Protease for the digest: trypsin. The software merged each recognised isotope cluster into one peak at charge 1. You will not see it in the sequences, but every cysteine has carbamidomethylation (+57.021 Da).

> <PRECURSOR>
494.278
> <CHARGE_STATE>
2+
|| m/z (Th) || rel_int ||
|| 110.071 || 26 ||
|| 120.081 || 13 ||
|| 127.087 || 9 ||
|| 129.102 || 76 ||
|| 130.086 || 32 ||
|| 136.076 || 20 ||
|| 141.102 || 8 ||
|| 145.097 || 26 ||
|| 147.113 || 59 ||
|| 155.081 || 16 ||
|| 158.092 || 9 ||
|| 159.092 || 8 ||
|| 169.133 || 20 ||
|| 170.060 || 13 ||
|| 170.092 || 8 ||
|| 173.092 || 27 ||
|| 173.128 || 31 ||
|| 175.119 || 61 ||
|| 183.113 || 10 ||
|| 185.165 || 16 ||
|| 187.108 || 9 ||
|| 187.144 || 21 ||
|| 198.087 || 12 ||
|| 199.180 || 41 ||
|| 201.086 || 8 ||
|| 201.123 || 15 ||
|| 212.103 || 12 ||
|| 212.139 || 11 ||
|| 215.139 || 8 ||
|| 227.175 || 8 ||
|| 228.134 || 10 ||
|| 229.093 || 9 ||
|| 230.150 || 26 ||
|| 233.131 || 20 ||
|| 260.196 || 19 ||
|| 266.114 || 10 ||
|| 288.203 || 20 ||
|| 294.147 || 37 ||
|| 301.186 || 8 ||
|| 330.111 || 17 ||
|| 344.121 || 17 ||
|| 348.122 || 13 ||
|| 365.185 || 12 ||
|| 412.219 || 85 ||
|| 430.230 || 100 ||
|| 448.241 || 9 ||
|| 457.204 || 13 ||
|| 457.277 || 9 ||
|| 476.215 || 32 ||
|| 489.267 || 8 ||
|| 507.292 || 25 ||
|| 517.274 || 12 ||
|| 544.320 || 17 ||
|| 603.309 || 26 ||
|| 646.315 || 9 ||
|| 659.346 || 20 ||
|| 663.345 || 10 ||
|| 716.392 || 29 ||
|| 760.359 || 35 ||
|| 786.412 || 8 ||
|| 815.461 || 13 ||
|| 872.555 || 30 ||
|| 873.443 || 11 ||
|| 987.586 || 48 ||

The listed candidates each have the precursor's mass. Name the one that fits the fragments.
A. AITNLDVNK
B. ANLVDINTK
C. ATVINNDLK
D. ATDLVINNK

C, that is, ATVINNDLK.

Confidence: 99%
Peak identities: {"129.102": "y(1)-H2O", "130.086": "y(1)-NH3", "145.097": "a(2)", "147.113": "y(1)", "155.081": "b(2)-H2O", "173.092": "b(2)", "260.196": "y(2)", "489.267": "y(4)", "603.309": "y(5)", "716.392": "y(6)", "815.461": "y(7)"}